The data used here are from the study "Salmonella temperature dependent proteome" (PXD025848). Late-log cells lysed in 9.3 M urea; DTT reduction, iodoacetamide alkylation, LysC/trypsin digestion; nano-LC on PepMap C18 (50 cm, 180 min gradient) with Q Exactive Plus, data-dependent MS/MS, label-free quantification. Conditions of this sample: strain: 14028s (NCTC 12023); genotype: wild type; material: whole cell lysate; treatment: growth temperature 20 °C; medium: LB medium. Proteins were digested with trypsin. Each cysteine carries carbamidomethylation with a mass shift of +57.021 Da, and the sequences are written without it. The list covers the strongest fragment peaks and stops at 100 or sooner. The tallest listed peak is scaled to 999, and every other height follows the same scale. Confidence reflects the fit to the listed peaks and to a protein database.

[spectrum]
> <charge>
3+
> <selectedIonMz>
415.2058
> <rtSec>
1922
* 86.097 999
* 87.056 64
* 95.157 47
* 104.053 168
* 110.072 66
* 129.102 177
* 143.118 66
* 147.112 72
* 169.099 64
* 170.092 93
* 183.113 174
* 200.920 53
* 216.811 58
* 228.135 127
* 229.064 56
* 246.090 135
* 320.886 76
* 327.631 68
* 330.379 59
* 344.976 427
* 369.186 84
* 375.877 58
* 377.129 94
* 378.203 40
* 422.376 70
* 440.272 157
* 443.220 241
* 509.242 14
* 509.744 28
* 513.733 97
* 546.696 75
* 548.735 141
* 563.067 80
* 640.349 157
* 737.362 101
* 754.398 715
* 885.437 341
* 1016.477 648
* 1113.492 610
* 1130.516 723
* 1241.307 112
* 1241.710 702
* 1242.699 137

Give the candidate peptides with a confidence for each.
- LNMMNAEHRK (prob. 99%)

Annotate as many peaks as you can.
147.11 (y1), 440.27 (y3), 640.35 (y5), 754.40 (y6), 885.44 (y7), 443.22 (y7^2), 1016.48 (y8), 1130.52 (y9), 228.14 (b2), 129.10 (y1-18), 737.36 (y6-17), 369.19 (y6-17^2), 1113.49 (y9-17), 246.09 (int NM), 377.13 (int NMM), 86.10 (immonium L/I), 87.06 (immonium N), 104.05 (immonium M), 110.07 (immonium H)

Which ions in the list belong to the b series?
b2.

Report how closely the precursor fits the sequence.
The computed m/z is 415.2060; the error is therefore -0.5 ppm.